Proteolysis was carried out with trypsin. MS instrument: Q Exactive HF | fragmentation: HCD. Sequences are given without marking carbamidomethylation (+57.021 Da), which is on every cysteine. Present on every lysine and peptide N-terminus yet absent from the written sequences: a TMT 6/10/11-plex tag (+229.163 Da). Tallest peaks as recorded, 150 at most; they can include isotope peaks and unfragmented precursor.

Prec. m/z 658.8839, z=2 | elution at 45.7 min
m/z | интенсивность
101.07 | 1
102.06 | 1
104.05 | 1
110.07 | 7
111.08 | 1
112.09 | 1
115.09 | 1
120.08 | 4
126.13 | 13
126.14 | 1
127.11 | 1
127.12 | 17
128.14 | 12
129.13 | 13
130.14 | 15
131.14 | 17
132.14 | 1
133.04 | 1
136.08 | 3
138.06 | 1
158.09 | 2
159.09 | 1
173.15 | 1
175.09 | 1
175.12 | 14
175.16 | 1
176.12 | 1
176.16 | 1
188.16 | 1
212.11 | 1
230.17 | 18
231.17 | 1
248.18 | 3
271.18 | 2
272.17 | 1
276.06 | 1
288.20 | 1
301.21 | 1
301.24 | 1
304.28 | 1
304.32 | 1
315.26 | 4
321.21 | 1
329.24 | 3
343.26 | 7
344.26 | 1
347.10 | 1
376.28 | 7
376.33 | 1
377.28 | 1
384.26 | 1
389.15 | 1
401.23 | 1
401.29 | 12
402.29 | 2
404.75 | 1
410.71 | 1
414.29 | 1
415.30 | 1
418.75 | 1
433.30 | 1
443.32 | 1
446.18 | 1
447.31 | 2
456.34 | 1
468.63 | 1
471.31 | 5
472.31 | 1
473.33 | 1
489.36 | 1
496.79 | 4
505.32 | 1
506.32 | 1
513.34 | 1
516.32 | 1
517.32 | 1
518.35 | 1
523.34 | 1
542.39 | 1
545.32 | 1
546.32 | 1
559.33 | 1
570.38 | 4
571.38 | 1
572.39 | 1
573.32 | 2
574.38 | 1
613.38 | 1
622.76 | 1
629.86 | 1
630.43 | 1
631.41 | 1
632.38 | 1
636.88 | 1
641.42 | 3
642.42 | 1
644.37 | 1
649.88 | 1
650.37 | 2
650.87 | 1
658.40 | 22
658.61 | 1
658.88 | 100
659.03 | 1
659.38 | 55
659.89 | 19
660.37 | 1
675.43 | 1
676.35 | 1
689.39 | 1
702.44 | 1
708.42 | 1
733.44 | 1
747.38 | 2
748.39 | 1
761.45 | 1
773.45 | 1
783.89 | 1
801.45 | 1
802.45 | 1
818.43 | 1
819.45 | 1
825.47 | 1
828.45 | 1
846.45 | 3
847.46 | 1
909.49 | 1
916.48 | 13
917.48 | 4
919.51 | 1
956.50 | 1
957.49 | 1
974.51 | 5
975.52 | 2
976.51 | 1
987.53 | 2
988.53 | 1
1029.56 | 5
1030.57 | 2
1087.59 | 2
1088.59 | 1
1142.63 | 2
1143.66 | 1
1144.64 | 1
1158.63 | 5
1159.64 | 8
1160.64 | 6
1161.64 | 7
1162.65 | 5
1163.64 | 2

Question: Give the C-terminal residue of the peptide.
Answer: Arginine, i.e. R.

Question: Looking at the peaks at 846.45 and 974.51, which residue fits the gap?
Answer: Peak-to-peak difference 128.06; matches glutamine (Q), residue mass 128.06.

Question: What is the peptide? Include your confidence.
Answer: LQVACDLLR
Probability correct: 99%

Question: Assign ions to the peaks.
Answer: 101.07 imm(Q), 112.09 imm(R-17), 126.13 reporter ion, 127.12 reporter ion, 128.14 reporter ion, 129.13 reporter ion, 130.14 reporter ion, 131.14 reporter ion, 132.14 reporter ion iso1, 133.04 imm(C(cam)), 158.09 y1-17, 175.12 y1, 176.12 y1 iso1, 230.17 whole tag, 231.17 whole tag iso1, 271.18 y2-17, 276.06 int(CD), 288.20 y2, 315.26 a1, 343.26 b1, 344.26 b1 iso1, 347.10 int(ACD), 384.26 y3-17, 401.29 y3, 402.29 y3 iso1, 443.32 a2, 471.31 b2, 516.32 y4, 542.39 a3, 570.38 b3, 641.42 b4, 642.42 b4 iso1, 649.88 parent-18(2+), 650.37 parent-17(2+), 650.87 parent-17(2+) iso1, 658.88 parent(2+), 659.38 parent(2+) iso1, 659.89 parent(2+) iso2, 676.35 y5, 747.38 y6, 773.45 a5, 801.45 b5, 802.45 b5 iso1, 828.45 y7-18, 846.45 y7, 916.48 b6, 917.48 b6 iso1, 956.50 y8-18, 957.49 y8-17, 974.51 y8, 975.52 y8 iso1, 1029.56 b7, 1030.57 b7 iso1, 1142.63 b8

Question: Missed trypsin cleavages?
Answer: No missed cleavages.

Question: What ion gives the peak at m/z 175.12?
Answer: That peak, m/z 175.12, is y1: the last residue (R), charge 1+.

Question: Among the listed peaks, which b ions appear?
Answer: b1, b2, b3, b4, b5, b6, b7 and b8.

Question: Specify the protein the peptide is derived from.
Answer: Conserved oligomeric Golgi complex subunit 5 (Cog5, A0A8I6G993), residues 138 to 146 (not unique: other genes encoding it, 1).